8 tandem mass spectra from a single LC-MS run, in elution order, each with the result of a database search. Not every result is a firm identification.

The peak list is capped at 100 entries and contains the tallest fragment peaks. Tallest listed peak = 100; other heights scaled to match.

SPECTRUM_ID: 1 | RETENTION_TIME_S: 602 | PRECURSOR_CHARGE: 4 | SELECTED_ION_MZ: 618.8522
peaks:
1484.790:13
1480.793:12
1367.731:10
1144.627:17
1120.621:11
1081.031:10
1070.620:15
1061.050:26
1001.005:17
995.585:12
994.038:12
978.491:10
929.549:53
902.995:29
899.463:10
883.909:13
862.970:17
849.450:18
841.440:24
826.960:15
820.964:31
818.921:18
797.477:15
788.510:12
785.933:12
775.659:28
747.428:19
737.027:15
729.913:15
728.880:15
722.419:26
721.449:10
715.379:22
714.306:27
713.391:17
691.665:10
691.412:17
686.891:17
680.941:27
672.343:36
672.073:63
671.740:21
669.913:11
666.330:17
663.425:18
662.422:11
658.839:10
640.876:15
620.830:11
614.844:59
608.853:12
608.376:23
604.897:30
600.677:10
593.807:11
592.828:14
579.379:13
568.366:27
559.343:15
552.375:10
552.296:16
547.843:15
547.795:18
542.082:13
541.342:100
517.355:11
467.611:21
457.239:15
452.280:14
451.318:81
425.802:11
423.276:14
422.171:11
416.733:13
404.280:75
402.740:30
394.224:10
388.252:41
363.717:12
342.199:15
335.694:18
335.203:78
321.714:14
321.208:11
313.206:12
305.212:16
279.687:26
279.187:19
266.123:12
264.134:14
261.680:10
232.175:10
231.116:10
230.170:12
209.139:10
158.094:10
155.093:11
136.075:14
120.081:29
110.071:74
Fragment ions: 451.32 (y1); 388.25 (y5^2); 452.28 (y6^2); 640.88 (y9^2); 747.43 (y11^2); 820.96 (y12^2); 404.28 (b1); 541.34 (b2); 335.20 (b3^2); 416.73 (b4^2); 672.34 (b8^2); 728.88 (b9^2); 849.45 (b11^2); 110.07 (imm H); 120.08 (imm F); 136.08 (imm Y); 305.21 (whole tag)
Top candidate: [TMTpro]-VHQYFNVELIQPGAVK[TMTpro] with a sodium ion in place of a proton (+21.982 Da); the site is not settled
Assignment confidence: 90%

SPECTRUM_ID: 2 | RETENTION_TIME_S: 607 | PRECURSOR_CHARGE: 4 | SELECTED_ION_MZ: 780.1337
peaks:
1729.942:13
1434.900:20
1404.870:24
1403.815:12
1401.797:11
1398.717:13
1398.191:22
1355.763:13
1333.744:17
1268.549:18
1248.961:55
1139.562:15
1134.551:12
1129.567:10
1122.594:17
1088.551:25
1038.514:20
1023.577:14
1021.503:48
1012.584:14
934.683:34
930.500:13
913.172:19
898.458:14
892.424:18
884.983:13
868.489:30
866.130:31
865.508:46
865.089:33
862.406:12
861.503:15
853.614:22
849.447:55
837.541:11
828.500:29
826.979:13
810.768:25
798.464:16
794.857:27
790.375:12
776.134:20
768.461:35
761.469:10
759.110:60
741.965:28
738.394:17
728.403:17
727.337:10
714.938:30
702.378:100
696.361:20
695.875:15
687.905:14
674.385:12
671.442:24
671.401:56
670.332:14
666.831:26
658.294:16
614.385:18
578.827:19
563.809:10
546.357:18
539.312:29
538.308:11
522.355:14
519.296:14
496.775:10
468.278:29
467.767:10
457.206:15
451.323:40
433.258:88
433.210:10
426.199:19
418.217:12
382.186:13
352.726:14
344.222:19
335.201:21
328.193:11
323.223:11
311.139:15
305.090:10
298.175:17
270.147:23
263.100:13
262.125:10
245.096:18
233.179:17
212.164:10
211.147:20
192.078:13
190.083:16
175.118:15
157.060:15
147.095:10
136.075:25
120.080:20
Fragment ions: 451.32 (y1); 614.39 (y2); 671.40 (y3); 768.46 (y4); 865.51 (y5); 433.26 (y5^2); 468.28 (b1); 539.31 (b2); 702.38 (b3); 849.45 (b4); 1021.50 (b6); 1268.55 (b8); 467.77 (y6-18^2); 738.39 (y11-18^2); 674.39 (a3); 270.15 (internal PTA); 298.18 (internal PLS); 305.09 (internal GC[Carbamidomethyl]S); 120.08 (imm F); 136.08 (imm Y)
Top candidate: [TMTpro]-YAYFN[Deamidated]GC[Carbamidomethyl]SSPTAPLSPM[Oxidation]SPPGYK[TMTpro]
Assignment confidence: 80%
Other possibilities: [TMTpro]-YAYFN[Deamidated]GC[Carbamidomethyl]SSP[Oxidation]TAPLSPMSPPGYK[TMTpro] [5%]; [TMTpro]-YAYFN[Deamidated]GC[Carbamidomethyl]SSPTAP[Oxidation]LSPMSPPGYK[TMTpro] [5%]; [TMTpro]-YAYFN[Deamidated]GC[Carbamidomethyl]SSPTAPLSP[Oxidation]MSPPGYK[TMTpro] [5%]
Localization is not certain.

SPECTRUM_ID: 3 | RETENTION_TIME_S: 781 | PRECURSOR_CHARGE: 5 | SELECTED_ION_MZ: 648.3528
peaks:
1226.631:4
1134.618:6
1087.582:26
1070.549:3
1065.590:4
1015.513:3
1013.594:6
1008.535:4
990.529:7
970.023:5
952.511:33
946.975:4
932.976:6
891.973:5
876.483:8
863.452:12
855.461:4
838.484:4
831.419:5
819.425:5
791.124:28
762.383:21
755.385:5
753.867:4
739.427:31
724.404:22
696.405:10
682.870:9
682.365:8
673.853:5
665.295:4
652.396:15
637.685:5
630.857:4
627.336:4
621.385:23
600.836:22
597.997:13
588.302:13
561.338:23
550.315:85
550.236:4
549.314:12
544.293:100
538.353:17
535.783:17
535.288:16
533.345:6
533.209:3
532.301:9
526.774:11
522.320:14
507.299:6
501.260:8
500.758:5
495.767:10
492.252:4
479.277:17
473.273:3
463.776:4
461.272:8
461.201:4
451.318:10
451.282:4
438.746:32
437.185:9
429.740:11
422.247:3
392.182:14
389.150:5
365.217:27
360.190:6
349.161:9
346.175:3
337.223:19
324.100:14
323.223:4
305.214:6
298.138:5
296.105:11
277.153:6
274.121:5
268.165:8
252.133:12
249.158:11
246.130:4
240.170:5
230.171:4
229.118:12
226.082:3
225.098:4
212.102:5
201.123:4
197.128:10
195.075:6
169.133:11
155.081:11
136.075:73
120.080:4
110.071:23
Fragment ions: 451.32 (y1); 538.35 (y2); 652.40 (y3); 739.43 (y4); 876.48 (y5); 438.75 (y5^2); 990.53 (y6); 495.77 (y6^2); 1087.58 (y7); 544.29 (y7^2); 600.84 (y8^2); 682.37 (y9^2); 762.38 (y10^2); 932.98 (y13^2); 863.45 (y20^3); 479.28 (b2); 550.32 (b3); 1013.59 (b8); 429.74 (y5-18^2); 1070.55 (y7-17); 535.29 (y7-18^2); 535.78 (y7-17^2); 673.85 (y9-17^2); 753.87 (y10-17^2); 461.27 (b2-18); 532.30 (b3-18); 451.28 (a2); 522.32 (a3); 155.08 (internal PG); 169.13 (internal VP-28); 197.13 (internal VP); 201.12 (internal LD-28); 212.10 (internal PN); 225.10 (internal HS); 229.12 (internal LD); 249.16 (internal YL-28); 252.13 (internal PPG); 268.17 (internal AVP); 274.12 (internal LC[Carbamidomethyl]); 277.15 (internal YL); 296.11 (internal C[Carbamidomethyl]Y-28); 324.10 (internal C[Carbamidomethyl]Y); 349.16 (internal PNH); 360.19 (internal PVY); 365.22 (internal AVPP); 389.15 (internal DLC[Carbamidomethyl]); 392.18 (internal YLD); 437.19 (internal LC[Carbamidomethyl]Y); 473.27 (internal LPVY); 550.24 (internal PNHSN); 561.34 (internal PPGLPV); 588.30 (internal PVYLD); 110.07 (imm H); 136.08 (imm Y); 305.21 (whole tag); 682.87 (y9^2+i)
Top candidate: [TMTpro]-SSAVPPGLPVYLDLC[Carbamidomethyl]YIPNHSNSK[TMTpro] picked at isotope +1
Assignment confidence: 99%

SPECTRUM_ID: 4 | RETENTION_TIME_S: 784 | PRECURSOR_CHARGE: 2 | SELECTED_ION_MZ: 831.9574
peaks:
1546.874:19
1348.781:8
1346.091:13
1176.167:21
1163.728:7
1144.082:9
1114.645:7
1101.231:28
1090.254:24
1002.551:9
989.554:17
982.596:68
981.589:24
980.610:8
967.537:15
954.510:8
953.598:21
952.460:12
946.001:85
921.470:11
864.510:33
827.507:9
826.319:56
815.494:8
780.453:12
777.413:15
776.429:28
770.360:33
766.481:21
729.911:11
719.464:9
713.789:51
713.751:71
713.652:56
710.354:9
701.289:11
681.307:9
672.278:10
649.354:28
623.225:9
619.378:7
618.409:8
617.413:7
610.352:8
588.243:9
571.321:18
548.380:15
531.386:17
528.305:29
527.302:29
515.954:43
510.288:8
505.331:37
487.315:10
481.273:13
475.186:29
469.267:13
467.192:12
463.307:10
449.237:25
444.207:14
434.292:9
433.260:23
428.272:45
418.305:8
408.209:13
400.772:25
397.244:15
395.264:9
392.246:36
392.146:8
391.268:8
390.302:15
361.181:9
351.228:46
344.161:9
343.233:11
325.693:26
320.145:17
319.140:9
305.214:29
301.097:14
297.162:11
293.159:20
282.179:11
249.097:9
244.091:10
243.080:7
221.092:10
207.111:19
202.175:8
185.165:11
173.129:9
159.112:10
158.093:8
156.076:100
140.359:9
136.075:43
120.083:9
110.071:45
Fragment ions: 156.08 (y1); 319.14 (y2); 392.25 (b1); 505.33 (b2); 618.41 (b3); 719.46 (b4); 981.59 (b6); 487.32 (b2-18); 864.51 (b5-18); 953.60 (a6); 110.07 (imm H); 136.08 (imm Y); 305.21 (whole tag)
Top candidate: [TMTpro]-SIITYVVTYYH
Assignment confidence: 99%

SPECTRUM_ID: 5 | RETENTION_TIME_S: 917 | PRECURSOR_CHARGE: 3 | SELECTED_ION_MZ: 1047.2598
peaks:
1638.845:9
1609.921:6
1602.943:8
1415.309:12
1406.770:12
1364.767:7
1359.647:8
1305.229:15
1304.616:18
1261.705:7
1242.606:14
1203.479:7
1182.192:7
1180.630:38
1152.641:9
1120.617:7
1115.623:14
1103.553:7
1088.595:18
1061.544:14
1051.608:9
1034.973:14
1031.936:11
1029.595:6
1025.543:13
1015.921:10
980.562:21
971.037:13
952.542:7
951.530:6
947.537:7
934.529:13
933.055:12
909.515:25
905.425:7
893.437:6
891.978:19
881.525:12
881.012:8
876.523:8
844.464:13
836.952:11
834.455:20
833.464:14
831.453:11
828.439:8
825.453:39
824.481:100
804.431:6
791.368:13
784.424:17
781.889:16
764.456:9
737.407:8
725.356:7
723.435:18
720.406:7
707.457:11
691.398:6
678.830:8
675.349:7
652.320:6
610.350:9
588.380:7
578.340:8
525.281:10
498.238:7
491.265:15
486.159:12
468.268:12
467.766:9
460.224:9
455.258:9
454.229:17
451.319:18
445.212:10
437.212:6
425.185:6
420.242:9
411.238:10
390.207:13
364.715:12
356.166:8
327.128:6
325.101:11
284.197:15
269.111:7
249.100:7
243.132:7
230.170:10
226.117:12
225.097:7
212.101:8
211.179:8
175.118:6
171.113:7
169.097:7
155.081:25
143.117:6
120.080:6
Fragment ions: 451.32 (y1); 824.48 (y4); 952.54 (y5); 610.35 (b3); 723.44 (b4); 909.52 (b5); 1180.63 (b8); 934.53 (y5-18); 467.77 (y5-18^2); 881.53 (a5); 1152.64 (a8); 226.12 (internal PGA); 284.20 (internal AVL); 120.08 (imm F); 468.27 (y5-18^2+i)
Top candidate: [TMTpro]-GFTLWAAEPGAARAVLLRQPFEK[TMTpro] picked at isotope +3
Assignment confidence: 65%
Other possibilities: [TMTpro]-GFTLWAAEPGAARAVLLRQ[Deamidated]PFEK[TMTpro] picked at isotope +2 [25%]
Deamidation and a 13C precursor both add about 1 Da.

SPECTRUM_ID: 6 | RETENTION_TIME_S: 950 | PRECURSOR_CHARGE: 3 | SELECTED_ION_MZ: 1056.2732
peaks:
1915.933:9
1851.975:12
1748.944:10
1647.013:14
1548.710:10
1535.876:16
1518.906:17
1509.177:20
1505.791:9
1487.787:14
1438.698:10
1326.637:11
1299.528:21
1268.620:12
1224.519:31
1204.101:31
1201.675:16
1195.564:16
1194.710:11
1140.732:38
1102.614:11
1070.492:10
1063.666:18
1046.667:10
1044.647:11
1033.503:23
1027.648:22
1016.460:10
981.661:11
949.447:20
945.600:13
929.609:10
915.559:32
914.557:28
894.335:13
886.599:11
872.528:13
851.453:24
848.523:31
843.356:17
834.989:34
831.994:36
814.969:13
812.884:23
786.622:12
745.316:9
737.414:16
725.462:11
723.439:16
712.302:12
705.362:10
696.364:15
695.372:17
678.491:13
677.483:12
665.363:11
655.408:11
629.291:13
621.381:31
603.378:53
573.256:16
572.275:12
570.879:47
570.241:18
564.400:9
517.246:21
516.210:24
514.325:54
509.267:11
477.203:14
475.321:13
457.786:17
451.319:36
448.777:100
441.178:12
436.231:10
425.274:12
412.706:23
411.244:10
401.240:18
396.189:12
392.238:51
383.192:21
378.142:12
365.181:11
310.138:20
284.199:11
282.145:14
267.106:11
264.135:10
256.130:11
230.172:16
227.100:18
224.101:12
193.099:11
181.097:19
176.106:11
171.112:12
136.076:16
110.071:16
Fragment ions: 451.32 (y1); 564.40 (y2); 677.48 (y3); 1063.67 (y6); 1194.71 (y7); 475.32 (b2); 603.38 (b3); 914.56 (b6); 1027.65 (b7); 1140.73 (b8); 945.60 (y5-17); 1046.67 (y6-17); 136.08 (imm Y); 915.56 (b6+i)
Top candidate: [TMTpro]-IGQPTLLLYVDAGPETMTQ[Deamidated]RLLK[TMTpro]
Assignment confidence: 90%

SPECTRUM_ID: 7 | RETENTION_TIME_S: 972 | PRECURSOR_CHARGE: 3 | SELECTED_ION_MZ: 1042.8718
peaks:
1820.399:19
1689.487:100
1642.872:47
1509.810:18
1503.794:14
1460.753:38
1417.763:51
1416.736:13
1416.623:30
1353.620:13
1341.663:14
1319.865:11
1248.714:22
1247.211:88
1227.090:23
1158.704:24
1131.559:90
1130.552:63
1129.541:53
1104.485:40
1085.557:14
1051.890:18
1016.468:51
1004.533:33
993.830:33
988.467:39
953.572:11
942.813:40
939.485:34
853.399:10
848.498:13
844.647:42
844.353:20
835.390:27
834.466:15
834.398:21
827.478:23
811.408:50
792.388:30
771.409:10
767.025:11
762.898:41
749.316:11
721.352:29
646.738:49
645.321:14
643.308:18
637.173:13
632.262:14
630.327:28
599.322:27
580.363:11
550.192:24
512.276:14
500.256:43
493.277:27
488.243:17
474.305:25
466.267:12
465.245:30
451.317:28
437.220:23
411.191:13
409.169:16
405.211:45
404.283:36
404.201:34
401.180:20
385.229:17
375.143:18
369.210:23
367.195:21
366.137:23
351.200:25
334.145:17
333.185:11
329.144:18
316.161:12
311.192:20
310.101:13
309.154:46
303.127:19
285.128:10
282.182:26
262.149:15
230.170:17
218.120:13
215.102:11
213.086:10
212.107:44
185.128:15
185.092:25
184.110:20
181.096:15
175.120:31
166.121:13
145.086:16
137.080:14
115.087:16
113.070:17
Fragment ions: 175.12 (y1); 262.15 (y2); 333.19 (y3); 721.35 (y7); 792.39 (y8); 1004.53 (y10); 1416.74 (y14); 1503.79 (y15); 853.40 (b5); 1016.47 (b6); 1129.54 (b7); 316.16 (y3-17); 309.15 (y6-17^2); 835.39 (b5-18); 988.47 (a6); 1130.55 (b7+i); 1131.56 (b7+2i)
Top candidate: [TMTpro]-MENSSYLPNPLASPALMVLASTAEASR picked at isotope +2
Assignment confidence: 90%

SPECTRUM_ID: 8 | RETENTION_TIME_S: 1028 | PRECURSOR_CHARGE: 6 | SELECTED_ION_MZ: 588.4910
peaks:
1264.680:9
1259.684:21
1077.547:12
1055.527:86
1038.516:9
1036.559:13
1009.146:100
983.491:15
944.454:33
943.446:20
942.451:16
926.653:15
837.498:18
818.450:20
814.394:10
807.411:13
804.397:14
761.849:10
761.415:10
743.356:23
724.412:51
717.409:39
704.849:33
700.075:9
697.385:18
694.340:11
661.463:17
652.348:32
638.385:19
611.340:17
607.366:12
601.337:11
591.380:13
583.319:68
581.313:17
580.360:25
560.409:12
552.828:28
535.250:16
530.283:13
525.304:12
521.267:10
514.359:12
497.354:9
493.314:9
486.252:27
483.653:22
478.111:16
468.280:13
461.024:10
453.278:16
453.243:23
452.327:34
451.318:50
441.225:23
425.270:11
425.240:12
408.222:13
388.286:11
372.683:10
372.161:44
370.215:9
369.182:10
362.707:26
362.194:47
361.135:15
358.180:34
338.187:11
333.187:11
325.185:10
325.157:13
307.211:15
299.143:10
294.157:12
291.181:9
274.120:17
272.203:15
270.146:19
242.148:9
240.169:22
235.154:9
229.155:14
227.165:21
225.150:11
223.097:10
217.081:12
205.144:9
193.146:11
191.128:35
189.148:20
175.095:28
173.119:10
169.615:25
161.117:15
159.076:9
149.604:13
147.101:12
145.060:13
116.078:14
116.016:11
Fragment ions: 451.32 (y1); 580.36 (y2); 724.41 (y4); 362.71 (y4^2); 837.50 (y5); 552.83 (y8^2); 717.41 (y11^2); 583.32 (b2); 743.36 (b3); 814.39 (b4); 942.45 (b5); 1055.53 (b6); 652.35 (y10-17^2); 1038.52 (b6-17); 325.19 (internal LPN); 408.22 (internal PNPV); 425.24 (internal PVLD); 453.24 (internal QLPN); 468.28 (internal PGILS); 525.30 (internal PGILSG); 943.45 (b5+i); 944.45 (b5+2i)
Top candidate: [TMTpro]-FMC[Carbamidomethyl]AQLPNPVLDSISIIDTPGILSGEK[TMTpro] picked at isotope +2
Assignment confidence: 90%

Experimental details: The analysed material came from Homo sapiens. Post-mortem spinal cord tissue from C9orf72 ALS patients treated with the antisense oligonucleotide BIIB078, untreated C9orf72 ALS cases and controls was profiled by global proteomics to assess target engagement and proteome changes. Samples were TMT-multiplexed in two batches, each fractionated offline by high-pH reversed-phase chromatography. Sample conditions: run type: fraction series; material: spinal cord tissue; extract: high-pH reversed-phase peptide fraction; fraction: 23. The proteins had been digested by trypsin. Precursors were fragmented using HCD; instrument: Orbitrap Astral.